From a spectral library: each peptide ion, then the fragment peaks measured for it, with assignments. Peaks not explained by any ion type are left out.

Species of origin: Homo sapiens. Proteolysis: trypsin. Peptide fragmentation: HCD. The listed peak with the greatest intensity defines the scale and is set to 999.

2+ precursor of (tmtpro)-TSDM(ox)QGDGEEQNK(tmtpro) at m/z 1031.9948
305.214, 125 whole tag
378.267, 40 a1
406.262, 99 b1
451.319, 121 y1
565.361, 139 y2
580.329, 39 a3
608.319, 229 b3
693.420, 52 y3
819.414, 68 b5-CH4SO
822.463, 55 y4
883.413, 44 b5
999.995, 999 prec-CH4SO++
1008.527, 186 y6
1022.987, 84 prec-H2O++
1055.463, 101 b7
1177.524, 42 b9-CH4SO
1180.576, 88 y8
1391.668, 53 y10-CH4SO
1548.676, 50 b12-CH4SO
Conf.: 99%

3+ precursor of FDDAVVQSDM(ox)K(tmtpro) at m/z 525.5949
120.080, 999 imm. F
159.076, 43 int. DA-CO
187.071, 86 int. DA
203.066, 38 int. SD
228.134, 58 int. VQ
231.061, 87 int. DD
235.108, 122 a2
263.102, 110 b2
267.682, 82 y2-CH4SO++
286.139, 87 int. DAV
299.681, 45 y2++
302.098, 190 int. DDA
305.214, 64 whole tag
378.129, 283 b3
401.166, 89 int. DDAV
421.171, 43 a4
449.166, 134 b4
451.319, 284 y1
455.734, 55 y5-H2O++
520.239, 67 a5
534.356, 103 y2-CH4SO
548.234, 109 b5
598.354, 74 y2
649.384, 65 y3-CH4SO
713.381, 53 y3
736.415, 122 y4-CH4SO
800.413, 94 y4
Conf.: 99%

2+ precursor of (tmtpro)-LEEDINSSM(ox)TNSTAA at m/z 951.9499
173.092, 70 int. TA
202.082, 118 int. NS
216.098, 74 int. TN
305.214, 261 whole tag
418.298, 172 b1
547.340, 161 b2
676.382, 171 b3
791.409, 999 b4
904.493, 538 b5
1018.536, 418 b6
1087.557, 83 b7-H2O
1105.566, 255 b7
1174.589, 169 b8-H2O
1192.600, 164 b8
1339.632, 92 b9
Conf.: 99%

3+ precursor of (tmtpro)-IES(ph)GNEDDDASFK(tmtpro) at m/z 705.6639
120.081, 409 imm. F
159.076, 85 int. AS
203.066, 89 int. DD-CO
231.061, 165 int. DD
305.214, 230 whole tag
346.088, 74 int. DDD
390.302, 256 a1
418.297, 929 b1
451.318, 999 y1
547.339, 178 b2
598.387, 717 y2
616.361, 114 b3-H3PO4
673.382, 323 b4-H3PO4
685.418, 639 y3
756.455, 148 y4
787.425, 325 b5-H3PO4
885.401, 95 b5
916.466, 116 b6-H3PO4
1014.441, 67 b6
1031.493, 57 b7-H3PO4
Conf.: 99%